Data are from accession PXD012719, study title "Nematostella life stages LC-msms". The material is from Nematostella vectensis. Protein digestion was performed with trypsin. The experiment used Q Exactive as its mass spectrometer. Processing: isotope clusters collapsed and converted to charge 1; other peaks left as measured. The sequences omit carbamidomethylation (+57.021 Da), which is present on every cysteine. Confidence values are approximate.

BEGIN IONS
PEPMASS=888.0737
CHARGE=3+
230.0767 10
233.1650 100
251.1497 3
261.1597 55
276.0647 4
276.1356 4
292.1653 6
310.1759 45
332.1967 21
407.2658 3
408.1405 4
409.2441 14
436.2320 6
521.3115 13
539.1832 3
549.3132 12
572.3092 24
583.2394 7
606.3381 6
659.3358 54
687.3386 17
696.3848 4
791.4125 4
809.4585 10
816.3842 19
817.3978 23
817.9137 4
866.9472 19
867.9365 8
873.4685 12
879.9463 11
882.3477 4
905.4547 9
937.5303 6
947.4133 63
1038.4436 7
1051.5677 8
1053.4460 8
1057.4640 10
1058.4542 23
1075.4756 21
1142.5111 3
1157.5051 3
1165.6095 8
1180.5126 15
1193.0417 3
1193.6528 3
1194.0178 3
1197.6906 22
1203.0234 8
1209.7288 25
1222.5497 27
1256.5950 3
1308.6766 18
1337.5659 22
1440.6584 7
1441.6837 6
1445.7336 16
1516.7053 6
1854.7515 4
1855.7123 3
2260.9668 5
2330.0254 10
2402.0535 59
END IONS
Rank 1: FLAAGVHLGANNCDFQMEDYVYK [confident]
Molecular formula: C119H172N30O36S2
Theoretical neutral mass: 2661.1992 Da
Matched intensity: 61%
Bonds covered: 16 of 22
From protein: Small ribosomal subunit protein uS2 (v1g198553, A7RKS5)
Location: 18-40
Residues whose order the peaks leave open: F1-L2, A4-H7, G9-A10, Y22-K23
Marked peaks: a2 = 233.17; y7 = 947.41; y21 = 2402.05; b2 = 261.16; y2 = 310.18; y9 = 1222.55; y4 = 572.31; y8-NH3 = 1058.45; y10 = 1337.57; y8 = 1075.48; b3 = 332.20; y6 = 816.38; y5 = 687.34; y3 = 409.24; b8 = 809.46; y8-H2O = 1057.46; b11 = 1051.57; b12 = 1165.61; b14 = 1440.66; y2-H2O = 292.17; b10 = 937.53; int. CD = 276.06; int. EDY = 408.14; b7 = 696.38; int. FQ = 276.14; y20-NH3 2+ = 1157.51; int. HL = 251.15; int. MEDY = 539.18